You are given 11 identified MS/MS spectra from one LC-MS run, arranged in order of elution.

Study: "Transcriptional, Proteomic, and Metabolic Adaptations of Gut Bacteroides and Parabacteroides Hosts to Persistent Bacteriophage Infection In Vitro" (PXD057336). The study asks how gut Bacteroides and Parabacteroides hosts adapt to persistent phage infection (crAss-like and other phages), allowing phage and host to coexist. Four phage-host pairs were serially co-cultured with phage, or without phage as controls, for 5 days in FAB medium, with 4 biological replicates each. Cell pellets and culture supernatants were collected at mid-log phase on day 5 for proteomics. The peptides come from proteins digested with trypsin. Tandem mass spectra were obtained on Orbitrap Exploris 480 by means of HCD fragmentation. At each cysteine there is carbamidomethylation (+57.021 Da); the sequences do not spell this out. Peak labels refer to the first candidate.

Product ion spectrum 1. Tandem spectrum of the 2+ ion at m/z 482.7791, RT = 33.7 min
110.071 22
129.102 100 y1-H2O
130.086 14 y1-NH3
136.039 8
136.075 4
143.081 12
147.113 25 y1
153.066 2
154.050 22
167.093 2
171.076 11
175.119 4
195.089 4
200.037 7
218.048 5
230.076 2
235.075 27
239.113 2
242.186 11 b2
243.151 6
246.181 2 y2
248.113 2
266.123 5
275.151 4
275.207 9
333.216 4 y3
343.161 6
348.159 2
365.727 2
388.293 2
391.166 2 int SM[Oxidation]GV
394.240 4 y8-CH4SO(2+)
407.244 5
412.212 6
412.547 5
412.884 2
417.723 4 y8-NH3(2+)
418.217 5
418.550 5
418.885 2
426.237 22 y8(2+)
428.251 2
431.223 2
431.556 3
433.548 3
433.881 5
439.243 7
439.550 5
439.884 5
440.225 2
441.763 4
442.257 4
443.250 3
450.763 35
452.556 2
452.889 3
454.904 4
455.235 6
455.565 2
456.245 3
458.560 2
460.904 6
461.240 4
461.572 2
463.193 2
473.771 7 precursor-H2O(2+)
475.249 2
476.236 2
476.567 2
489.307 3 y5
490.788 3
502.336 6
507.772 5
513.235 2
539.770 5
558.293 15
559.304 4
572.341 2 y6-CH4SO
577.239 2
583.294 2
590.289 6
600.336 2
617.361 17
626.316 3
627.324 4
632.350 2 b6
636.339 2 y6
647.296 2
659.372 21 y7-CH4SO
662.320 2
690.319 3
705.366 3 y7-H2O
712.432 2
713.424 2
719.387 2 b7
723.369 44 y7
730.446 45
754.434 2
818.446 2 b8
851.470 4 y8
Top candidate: LKSM[Oxidation]GVSVK
Match confidence: 99%
Calculated monoisotopic mass: 963.5423 Da
Error: +1.4 ppm
Cleavages seen: 7 of 8
Order taken from the database: G5-V6
Probable second peptide in the scan: SM[Oxidation]IDNIKK [z=2] - b2 235.075, y2 275.207, b3 348.159, y3 388.293, y4 502.336, y5 617.361, b6 690.319, y6 730.446

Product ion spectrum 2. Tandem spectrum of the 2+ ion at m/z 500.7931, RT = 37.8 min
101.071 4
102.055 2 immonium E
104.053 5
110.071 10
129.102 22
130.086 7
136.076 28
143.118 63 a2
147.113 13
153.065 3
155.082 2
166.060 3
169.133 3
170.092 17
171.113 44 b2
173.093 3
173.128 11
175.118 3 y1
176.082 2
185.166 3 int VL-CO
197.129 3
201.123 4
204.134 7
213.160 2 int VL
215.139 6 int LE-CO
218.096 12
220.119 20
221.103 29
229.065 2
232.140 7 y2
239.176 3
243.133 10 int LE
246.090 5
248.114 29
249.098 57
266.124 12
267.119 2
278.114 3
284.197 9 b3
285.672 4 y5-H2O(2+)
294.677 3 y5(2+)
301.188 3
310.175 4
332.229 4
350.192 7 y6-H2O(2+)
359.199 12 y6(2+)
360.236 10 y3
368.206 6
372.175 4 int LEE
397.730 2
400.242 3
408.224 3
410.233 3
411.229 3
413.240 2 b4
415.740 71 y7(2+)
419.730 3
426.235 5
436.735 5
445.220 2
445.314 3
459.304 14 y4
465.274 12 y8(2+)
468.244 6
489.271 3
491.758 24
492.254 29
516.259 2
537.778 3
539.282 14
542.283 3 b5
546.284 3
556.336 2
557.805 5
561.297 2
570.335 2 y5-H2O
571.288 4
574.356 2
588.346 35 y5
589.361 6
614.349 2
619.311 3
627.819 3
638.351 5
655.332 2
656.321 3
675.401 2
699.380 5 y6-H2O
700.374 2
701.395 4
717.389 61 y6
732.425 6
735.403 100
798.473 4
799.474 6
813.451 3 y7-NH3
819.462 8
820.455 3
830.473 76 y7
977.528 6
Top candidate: AVLEEVKGR
Match confidence: 99%
Calculated monoisotopic mass: 999.5713 Da
Error: +0.4 ppm
Cleavages seen: 8 of 8
Order taken from the database: none
Probable second peptide in the scan: NMYNGTSGTELKGK [z=3] - y1 147.113, y2 204.134, b2 246.090, y3 332.229, y4 445.314, y5 574.356, y6 675.401, y7 732.425, y8 819.462, y10 977.528

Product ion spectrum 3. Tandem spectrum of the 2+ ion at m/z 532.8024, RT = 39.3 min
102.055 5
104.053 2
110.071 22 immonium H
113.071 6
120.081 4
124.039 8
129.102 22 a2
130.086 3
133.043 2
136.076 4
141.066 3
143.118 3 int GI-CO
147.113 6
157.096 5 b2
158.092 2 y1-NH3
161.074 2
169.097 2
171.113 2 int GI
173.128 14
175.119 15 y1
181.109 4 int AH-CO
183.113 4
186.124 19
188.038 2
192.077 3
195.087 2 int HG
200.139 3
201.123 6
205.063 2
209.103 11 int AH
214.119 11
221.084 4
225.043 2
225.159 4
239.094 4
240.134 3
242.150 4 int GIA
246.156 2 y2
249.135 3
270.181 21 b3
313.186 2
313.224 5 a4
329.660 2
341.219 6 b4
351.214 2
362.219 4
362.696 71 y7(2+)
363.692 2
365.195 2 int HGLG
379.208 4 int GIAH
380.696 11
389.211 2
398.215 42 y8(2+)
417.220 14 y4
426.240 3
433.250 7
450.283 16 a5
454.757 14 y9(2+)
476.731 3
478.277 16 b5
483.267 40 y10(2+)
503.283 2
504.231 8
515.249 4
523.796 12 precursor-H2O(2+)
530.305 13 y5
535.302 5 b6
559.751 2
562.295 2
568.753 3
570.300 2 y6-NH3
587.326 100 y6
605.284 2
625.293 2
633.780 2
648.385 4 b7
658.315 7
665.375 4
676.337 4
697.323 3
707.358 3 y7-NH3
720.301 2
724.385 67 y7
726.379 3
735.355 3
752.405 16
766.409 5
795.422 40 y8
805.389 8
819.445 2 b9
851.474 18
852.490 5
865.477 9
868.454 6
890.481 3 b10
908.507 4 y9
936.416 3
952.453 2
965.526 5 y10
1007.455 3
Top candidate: VGIAHGLGNAR
Match confidence: 99%
Calculated monoisotopic mass: 1063.5887 Da
Error: +1.5 ppm
Cleavages seen: 9 of 10
Order taken from the database: G8-N9
Probable second peptide in the scan: GM[Oxidation]GSLEAMENGSKDR [z=3] - b2 205.063, y5 562.295, y6 676.337, y8 936.416, y9 1007.455

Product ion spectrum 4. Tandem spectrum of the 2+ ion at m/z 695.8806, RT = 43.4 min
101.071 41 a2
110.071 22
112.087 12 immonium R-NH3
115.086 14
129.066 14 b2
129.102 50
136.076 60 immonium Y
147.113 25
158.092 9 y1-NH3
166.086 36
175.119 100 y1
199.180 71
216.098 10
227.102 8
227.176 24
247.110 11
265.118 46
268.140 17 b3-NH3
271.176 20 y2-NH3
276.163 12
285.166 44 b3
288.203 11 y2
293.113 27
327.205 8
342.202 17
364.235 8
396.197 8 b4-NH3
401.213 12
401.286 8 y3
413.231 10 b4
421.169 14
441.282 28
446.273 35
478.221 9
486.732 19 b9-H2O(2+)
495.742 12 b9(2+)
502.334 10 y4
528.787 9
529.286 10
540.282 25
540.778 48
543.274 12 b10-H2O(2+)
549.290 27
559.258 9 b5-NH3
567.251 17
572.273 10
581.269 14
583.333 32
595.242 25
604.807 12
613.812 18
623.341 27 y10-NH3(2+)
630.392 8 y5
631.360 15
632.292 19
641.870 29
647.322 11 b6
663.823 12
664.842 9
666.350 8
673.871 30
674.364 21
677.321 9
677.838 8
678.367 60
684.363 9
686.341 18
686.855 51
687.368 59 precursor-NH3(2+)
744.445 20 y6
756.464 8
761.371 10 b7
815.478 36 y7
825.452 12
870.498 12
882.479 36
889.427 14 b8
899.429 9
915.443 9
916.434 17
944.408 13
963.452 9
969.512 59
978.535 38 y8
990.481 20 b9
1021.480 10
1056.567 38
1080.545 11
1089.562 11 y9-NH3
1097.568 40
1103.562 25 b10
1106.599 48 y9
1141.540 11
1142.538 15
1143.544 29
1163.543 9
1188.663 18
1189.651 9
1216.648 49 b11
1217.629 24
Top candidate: GARQYANQTLLR
Match confidence: 99%
Calculated monoisotopic mass: 1389.7477 Da
Error: -0.8 ppm
Cleavages seen: 10 of 11
Order taken from the database: G1-A2

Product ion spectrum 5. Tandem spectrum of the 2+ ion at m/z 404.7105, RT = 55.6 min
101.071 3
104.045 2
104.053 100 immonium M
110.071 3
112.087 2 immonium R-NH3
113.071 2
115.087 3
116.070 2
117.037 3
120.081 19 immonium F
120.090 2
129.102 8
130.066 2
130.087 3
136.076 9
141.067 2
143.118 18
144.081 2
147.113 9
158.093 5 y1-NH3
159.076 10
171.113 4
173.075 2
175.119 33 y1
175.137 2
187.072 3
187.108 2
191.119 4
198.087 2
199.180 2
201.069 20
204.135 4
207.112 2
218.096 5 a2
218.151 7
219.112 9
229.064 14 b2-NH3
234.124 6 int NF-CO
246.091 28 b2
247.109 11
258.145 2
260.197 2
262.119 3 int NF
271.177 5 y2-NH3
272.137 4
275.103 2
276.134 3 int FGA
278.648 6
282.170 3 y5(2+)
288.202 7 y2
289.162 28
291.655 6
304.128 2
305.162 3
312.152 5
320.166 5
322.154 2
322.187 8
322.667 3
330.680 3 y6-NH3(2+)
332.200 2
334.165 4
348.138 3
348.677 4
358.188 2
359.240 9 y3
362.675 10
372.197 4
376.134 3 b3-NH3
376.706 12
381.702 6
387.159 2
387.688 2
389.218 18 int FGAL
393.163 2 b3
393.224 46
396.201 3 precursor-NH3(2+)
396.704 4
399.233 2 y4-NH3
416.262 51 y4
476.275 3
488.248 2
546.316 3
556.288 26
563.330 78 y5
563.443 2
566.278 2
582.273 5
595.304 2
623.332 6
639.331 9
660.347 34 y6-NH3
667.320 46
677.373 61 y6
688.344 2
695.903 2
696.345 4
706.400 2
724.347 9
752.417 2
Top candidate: MNFGALR
Match confidence: 99%
Calculated monoisotopic mass: 807.4061 Da
Error: +0.4 ppm
Cleavages seen: 6 of 6
Order taken from the database: none

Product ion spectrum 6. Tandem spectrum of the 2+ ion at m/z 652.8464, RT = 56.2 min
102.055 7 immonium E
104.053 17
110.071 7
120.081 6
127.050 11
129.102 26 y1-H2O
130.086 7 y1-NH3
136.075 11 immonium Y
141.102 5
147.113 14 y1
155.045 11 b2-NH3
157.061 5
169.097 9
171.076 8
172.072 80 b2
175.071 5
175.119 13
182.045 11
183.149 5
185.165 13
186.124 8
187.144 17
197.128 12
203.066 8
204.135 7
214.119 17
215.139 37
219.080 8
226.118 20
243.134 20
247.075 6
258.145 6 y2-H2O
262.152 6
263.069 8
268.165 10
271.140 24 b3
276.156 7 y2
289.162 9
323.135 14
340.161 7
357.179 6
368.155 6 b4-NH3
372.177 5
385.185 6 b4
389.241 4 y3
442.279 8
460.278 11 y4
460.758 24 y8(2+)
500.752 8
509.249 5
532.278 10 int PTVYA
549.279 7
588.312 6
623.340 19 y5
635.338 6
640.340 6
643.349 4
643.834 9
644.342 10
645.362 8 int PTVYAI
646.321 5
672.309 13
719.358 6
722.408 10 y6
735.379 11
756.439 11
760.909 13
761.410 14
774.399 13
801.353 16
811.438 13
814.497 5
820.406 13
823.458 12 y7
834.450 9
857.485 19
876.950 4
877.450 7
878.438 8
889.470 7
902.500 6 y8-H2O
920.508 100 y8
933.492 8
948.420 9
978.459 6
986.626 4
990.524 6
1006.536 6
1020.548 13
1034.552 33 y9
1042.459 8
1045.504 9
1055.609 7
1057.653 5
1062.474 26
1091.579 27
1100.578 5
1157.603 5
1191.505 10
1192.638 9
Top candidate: GNVNPTVYAIEK
Match confidence: 99%
Calculated monoisotopic mass: 1303.6772 Da
Error: +0.8 ppm
Cleavages seen: 10 of 11
Order taken from the database: G1-N2
Probable second peptide in the scan: IENFEYNGYR [z=2] - y1 175.119, b2 243.134, b3 357.179, y4 509.249, y5 672.309, y6 801.353, y7 948.420, y9 1191.505

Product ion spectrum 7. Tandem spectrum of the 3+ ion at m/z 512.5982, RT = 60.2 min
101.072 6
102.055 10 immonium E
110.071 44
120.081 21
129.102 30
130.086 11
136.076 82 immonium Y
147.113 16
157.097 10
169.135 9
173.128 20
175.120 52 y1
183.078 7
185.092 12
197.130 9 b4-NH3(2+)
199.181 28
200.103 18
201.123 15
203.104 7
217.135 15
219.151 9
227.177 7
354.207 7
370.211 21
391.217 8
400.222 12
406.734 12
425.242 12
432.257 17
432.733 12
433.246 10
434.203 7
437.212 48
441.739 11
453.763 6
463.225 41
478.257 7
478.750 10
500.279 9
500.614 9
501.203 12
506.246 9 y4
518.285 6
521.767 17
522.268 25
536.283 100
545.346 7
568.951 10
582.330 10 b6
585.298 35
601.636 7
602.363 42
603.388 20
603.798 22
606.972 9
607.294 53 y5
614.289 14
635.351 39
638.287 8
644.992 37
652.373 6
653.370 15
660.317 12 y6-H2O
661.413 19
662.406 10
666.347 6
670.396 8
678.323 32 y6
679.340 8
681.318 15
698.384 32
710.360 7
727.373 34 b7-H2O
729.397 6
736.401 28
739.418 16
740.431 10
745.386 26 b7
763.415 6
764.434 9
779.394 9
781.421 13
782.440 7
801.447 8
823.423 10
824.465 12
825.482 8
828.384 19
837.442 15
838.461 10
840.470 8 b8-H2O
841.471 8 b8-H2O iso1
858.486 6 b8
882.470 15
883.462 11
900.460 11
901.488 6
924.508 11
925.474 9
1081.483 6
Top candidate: KALPGDYIATMEAR
Match confidence: 90%
Calculated monoisotopic mass: 1534.7814 Da
Error: -5.6 ppm
Cleavages seen: 6 of 13
Order taken from the database: K1-D6, M11-A13

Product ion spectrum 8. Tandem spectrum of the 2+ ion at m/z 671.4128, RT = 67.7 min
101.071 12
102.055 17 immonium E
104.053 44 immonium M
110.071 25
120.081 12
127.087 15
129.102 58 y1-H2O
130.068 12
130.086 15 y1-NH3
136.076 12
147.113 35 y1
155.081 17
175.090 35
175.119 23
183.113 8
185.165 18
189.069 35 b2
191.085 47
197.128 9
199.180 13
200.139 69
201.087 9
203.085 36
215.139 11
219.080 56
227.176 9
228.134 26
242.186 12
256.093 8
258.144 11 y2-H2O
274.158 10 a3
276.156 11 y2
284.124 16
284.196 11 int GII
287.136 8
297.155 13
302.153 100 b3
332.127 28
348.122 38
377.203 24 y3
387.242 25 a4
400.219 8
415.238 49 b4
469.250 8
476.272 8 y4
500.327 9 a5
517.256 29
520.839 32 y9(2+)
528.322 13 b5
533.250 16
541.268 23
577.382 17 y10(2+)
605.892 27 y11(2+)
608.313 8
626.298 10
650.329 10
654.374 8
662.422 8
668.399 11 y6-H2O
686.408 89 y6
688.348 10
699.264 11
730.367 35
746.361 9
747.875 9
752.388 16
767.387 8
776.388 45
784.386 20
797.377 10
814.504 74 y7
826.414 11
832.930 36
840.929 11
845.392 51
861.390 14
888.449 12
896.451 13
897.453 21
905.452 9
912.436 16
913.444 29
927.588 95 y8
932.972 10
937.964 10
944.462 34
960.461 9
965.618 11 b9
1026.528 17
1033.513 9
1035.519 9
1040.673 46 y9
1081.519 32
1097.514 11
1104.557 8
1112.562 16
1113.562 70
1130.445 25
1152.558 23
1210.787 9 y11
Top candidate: MGIIIKPLVTEK
Match confidence: 90%
Alternative assignments: MGIIIKPIVTEK (10%)
I/L variants: identical fragment masses.
Calculated monoisotopic mass: 1340.8101 Da
Error: +0.7 ppm
Cleavages seen: 10 of 11
Order taken from the database: P7-L8
Probable second peptide in the scan: M[Oxidation]AELGTQLAHVDGGVPNMR [z=3] - y1 175.119, b2 219.080, b3 348.122, y4 517.256, y7 730.367, y8 845.392, y9 944.462, y10 1081.519, y11 1152.558

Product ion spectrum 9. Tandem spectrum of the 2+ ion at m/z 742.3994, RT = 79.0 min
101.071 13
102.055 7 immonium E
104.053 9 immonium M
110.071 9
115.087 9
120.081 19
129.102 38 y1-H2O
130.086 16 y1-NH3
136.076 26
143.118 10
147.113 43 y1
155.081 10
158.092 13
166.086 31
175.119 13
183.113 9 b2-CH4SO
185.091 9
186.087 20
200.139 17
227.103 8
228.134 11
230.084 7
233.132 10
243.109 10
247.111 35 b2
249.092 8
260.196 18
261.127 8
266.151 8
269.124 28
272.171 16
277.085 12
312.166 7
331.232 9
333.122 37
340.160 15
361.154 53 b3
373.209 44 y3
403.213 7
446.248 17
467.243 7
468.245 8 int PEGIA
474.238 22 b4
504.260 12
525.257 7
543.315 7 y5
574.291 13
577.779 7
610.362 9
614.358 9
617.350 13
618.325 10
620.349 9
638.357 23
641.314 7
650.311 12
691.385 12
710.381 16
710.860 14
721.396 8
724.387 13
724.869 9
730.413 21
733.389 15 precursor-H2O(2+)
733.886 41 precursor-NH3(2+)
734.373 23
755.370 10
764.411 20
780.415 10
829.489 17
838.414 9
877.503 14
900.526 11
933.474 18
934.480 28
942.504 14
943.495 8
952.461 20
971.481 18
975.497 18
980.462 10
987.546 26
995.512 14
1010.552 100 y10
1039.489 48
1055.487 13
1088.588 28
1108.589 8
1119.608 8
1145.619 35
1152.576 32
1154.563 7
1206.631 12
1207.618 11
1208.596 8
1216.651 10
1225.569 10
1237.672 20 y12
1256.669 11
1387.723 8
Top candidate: VM[Oxidation]NLPEGIAGIPEK
Match confidence: 90%
Calculated monoisotopic mass: 1482.7752 Da
Error: +6.1 ppm
Cleavages seen: 6 of 13
Order taken from the database: V1-M2, P5-A9, G10-I11, P12-E13
Probable second peptide in the scan: NAM[Oxidation]LSNM[Oxidation]ACSLIK [z=2] - b2 186.087, y2 260.196, b3 333.122, y6 691.385, y7 838.414, y8 952.461, y9 1039.489, y10 1152.576

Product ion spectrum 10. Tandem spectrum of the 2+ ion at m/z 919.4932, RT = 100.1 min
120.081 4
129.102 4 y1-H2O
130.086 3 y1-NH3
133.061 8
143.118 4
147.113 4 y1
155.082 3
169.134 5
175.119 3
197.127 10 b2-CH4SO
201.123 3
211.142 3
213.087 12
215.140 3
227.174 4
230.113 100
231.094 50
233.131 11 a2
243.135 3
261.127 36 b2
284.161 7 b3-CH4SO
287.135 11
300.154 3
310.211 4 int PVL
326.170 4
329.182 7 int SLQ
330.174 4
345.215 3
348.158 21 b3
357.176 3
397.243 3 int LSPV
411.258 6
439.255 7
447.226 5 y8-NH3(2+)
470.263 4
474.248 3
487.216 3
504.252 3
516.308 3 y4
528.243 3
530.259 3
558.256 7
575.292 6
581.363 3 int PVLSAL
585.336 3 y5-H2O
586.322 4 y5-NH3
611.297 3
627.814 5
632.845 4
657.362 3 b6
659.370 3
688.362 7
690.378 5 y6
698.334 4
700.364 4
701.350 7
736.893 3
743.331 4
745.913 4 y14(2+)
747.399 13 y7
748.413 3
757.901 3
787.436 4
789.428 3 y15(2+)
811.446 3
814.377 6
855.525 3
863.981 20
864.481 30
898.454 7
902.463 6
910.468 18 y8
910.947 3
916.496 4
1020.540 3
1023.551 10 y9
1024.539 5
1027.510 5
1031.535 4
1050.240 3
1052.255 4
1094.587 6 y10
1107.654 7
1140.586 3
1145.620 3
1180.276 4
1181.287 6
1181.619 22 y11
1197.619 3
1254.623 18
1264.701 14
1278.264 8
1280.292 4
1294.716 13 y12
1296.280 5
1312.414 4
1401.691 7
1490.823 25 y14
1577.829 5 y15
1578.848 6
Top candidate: M[Oxidation]LSPVLSALYGSSLQQK
Match confidence: 99%
Calculated monoisotopic mass: 1836.9655 Da
Error: +3.4 ppm
Cleavages seen: 11 of 16
Order taken from the database: M1-L2, P4-V5, L14-Q16

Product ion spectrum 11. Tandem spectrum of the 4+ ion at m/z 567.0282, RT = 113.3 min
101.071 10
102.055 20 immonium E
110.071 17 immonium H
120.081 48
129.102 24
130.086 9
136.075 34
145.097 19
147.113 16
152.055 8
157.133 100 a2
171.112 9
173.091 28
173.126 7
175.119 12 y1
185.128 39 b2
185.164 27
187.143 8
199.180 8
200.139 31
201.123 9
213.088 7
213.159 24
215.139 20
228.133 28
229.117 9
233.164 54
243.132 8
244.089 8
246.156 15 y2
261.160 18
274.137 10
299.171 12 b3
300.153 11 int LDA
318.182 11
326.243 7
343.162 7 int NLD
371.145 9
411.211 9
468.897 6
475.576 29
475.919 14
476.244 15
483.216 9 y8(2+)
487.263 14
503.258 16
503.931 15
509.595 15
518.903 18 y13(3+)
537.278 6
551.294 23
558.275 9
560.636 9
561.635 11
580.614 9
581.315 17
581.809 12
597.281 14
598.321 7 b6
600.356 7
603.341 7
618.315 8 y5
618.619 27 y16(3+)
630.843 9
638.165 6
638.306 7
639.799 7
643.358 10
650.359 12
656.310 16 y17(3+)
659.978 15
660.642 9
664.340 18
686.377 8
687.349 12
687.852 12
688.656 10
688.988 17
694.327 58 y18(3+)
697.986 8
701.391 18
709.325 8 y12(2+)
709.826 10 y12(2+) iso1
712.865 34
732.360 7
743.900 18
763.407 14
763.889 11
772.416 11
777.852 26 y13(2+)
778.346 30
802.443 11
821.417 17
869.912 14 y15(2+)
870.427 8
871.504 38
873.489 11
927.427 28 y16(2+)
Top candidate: ALNLDAIHDTVHEM[Oxidation]AKDEAR
Match confidence: 99%
Calculated monoisotopic mass: 2264.0855 Da
Error: -0.8 ppm
Cleavages seen: 11 of 19
Order taken from the database: A1-L2, D9-H12, E13-A15, K16-E18